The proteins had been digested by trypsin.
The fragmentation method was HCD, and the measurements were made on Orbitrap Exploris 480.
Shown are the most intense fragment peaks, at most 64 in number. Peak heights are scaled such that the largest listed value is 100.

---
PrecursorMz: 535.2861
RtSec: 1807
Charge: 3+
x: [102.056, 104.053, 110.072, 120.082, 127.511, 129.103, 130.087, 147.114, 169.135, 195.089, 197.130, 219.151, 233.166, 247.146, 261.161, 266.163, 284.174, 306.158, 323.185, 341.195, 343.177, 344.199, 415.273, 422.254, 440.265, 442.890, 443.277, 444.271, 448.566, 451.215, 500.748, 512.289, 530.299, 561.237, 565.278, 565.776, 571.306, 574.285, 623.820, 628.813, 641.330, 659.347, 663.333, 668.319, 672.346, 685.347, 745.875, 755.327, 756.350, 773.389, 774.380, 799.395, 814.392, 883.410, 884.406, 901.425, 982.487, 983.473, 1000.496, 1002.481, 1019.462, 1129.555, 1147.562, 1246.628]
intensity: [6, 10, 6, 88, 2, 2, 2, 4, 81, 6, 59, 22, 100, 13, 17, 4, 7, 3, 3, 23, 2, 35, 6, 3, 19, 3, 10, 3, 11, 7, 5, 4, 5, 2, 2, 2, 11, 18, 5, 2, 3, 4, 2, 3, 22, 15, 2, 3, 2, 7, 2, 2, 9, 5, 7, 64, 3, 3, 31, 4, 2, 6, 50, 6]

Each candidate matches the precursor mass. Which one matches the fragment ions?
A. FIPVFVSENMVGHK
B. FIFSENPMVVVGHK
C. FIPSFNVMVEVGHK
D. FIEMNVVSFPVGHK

Select A (FIPVFVSENMVGHK).

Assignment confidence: 99%
What each peak is:
imm E 102.06
imm M 104.05
imm H 110.07
imm F 120.08
y1-H2O 129.10
y1-NH3 130.09
y1 147.11
internal-PV-CO 169.14
internal-GH 195.09
internal-PV 197.13
internal-VF-CO 219.15
a2 233.17
internal-VF 247.15
b2 261.16
y2-H2O 266.16
y2 284.17
y3-H2O 323.19
y3 341.20
y6++ 343.18
internal-PVF 344.20
y4-H2O 422.25
y4 440.27
y12+++ 448.57
y8++ 451.22
y9++ 500.75
internal-PVFVS 530.30
y10-H2O++ 565.28
y10-NH3++ 565.78
y5 571.31
y10++ 574.29
y11++ 623.82
internal-PVFVSE 659.35
y6-NH3 668.32
y12++ 672.35
y6 685.35
y7 814.39
y8-H2O 883.41
y8-NH3 884.41
y8 901.43
y9-H2O 982.49
y9-NH3 983.47
y9 1000.50
y10-H2O 1129.56
y10 1147.56
y11 1246.63